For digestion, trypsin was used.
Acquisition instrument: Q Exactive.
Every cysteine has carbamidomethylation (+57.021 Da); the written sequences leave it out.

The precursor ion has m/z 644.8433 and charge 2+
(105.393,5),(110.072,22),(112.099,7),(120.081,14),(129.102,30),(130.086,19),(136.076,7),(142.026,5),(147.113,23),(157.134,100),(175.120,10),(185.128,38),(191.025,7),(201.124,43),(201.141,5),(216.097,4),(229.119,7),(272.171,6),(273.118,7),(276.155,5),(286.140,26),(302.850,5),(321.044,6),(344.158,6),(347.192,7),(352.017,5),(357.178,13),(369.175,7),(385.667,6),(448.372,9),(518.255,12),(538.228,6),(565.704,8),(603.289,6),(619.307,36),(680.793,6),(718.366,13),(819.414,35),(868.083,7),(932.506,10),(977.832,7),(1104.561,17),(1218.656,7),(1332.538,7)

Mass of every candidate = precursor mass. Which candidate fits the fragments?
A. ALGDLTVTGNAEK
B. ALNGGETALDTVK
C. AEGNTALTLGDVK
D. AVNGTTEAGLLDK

A fits best.

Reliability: secure, 99%
Peaks accounted for: y1 147.113 | y2 276.155 | y3 347.192 | y5 518.255 | y6 619.307 | y7 718.366 | y8 819.414 | y9 932.506 | y11 1104.561 | b2 185.128 | b4 357.178 | y1-H2O 129.102 | y1-NH3 130.086 | a2 157.134 | internal-TV 201.124 | internal-DL 229.119 | internal-TGN 273.118 | internal-LGD 286.140 | internal-TGNA 344.158